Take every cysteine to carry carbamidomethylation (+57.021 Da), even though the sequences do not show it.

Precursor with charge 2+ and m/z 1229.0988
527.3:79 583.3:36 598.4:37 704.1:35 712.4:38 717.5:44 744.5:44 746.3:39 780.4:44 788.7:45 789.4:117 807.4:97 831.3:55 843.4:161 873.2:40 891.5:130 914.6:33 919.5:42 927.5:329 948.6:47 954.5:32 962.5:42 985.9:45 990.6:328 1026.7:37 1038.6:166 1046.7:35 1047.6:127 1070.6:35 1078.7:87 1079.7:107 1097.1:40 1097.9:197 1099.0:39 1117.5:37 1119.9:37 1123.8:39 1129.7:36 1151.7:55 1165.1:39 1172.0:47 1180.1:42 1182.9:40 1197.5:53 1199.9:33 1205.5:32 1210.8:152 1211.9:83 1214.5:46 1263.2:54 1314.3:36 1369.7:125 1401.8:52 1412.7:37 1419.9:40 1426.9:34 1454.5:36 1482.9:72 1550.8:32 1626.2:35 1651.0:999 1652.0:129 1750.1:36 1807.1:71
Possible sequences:
#1 TYEQ(+0.98)GAGVPALFAIYQDVTGEAR	0.85
Mods: deamidation on Q4
Formula: C110H165N27O37
Precursor mass error: -1.2 ppm
Share of listed intensity explained: 38%
Cleavages seen: 8 of 22
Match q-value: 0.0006
Protein: Ketol-acid reductoisomerase (NADP(+)) (ilvC, P37253)
Location: 139-161
Species: Bacillus subtilis
Ions assigned:
y9	1038.6
y10	1151.7
y12	1369.7
y13	1482.9
y15	1651.0
y16	1750.1
y17	1807.1
y21(2+)	1097.1
b8	807.4
b14	1419.9
b8-18	789.4
b11-18	1070.6
b14-18	1401.8
y15 isotope	1652.0

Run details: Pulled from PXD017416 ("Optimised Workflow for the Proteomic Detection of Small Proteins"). Sample: Bacillus subtilis subsp. subtilis str. 168. Proteins were cut into peptides with trypsin. The fragmentation method was CID. MS2 resolution: low (0.5 m/z tolerance).